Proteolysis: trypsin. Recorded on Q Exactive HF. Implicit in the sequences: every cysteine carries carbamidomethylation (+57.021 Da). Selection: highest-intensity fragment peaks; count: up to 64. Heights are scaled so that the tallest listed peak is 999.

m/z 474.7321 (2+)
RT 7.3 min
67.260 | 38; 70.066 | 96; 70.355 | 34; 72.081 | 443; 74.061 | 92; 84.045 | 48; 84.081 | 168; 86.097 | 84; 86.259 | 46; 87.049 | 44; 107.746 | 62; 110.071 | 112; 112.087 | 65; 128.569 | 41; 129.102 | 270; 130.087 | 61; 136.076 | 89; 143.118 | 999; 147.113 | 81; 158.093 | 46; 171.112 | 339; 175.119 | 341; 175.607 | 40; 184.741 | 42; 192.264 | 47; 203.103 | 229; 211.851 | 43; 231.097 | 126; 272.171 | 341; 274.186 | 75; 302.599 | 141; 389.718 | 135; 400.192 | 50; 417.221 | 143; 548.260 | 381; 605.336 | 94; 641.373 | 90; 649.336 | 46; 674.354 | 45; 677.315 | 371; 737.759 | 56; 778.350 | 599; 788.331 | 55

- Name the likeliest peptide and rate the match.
  AVTEMNQR [confident]

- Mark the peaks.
  175.119 is y_1+, 417.221 is y_3+, 548.260 is y_4+, 778.350 is y_6+, 171.112 is b_2+, 158.093 is y_1-NH3+, 400.192 is y_3-NH3+, 143.118 is a_2+, 203.103 is internal-TE-CO, 231.097 is internal-TE, 72.081 is imm(V), 74.061 is imm(T), 84.045 is imm(E-H2O), 112.087 is imm(R-NH3)

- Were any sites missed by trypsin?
  Missed sites: 0.

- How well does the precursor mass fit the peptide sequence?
  Theory gives m/z 474.7320; the error is then +0.2 ppm.